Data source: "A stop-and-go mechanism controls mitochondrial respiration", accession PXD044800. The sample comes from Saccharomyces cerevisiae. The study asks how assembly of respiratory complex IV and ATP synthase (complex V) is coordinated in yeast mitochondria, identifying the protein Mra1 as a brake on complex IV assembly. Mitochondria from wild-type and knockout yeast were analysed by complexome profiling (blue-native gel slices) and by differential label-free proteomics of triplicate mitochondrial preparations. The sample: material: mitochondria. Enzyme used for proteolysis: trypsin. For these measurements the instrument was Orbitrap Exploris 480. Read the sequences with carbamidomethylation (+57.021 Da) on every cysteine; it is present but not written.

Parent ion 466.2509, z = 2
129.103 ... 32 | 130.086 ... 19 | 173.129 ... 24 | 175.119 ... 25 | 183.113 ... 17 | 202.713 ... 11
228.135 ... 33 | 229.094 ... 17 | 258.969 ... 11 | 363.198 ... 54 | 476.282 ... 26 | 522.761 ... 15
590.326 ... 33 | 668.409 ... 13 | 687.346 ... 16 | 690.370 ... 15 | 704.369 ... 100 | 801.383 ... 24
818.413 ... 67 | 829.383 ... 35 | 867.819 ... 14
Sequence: LNNNISTR [99%]
Error: -1.1 ppm; Explained intensity: 66%; Bond coverage: 6 of 7; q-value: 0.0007; Protein match: Protein PET111, mitochondrial (PET111, P08468); Position in protein: 364-371; Observed mass: 930.487 Da
Peak labels:
175.12: y1
228.14: b2
229.09: internal NN
363.20: y3
476.28: y4
590.33: y5
687.35: y6-NH3
704.37: y6
801.38: y7-NH3
818.41: y7